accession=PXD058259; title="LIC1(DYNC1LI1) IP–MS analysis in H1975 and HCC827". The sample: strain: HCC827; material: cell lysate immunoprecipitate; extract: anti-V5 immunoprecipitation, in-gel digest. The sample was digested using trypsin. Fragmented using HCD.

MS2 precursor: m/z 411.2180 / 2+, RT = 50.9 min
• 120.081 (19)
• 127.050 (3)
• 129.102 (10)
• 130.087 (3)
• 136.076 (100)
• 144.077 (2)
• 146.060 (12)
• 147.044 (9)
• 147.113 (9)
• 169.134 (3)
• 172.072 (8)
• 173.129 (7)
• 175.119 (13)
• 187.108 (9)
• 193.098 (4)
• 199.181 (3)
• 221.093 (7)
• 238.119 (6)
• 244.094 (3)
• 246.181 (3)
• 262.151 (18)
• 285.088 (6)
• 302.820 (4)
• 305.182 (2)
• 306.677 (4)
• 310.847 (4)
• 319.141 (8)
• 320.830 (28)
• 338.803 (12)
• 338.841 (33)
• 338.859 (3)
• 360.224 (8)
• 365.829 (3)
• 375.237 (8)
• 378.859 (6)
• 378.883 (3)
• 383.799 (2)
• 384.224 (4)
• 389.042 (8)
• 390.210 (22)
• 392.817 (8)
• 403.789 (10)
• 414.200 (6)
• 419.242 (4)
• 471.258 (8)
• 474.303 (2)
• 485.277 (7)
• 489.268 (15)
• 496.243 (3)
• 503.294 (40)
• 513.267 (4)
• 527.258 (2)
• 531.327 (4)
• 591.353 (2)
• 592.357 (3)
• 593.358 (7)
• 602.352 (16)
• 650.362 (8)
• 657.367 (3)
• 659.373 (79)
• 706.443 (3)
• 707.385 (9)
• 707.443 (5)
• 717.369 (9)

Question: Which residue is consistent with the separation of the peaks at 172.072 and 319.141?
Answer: The separation is 147.069, consistent with phenylalanine (F) at residue mass 147.068.

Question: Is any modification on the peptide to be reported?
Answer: No, nothing to report.

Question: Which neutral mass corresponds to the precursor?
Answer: That works out to 820.421 Da: (m/z − 1.00728) × 2.

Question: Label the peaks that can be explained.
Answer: y1 +R (175.12) | y2 +S (262.15) | y3 +Q (390.21) | y4 +L (503.29) | y5 +F (650.36) | y6 +G (707.39) | b2 +NG (172.07) | b3 +F (319.14) | a2 (144.08) | immonium F (120.08)

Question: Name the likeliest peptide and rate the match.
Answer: NGFLQSR, 0.99

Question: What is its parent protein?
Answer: Vasculin-like protein 1 (GPBP1L1, Q9HC44), residues 433 to 439.

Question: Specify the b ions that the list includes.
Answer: b2 and b3.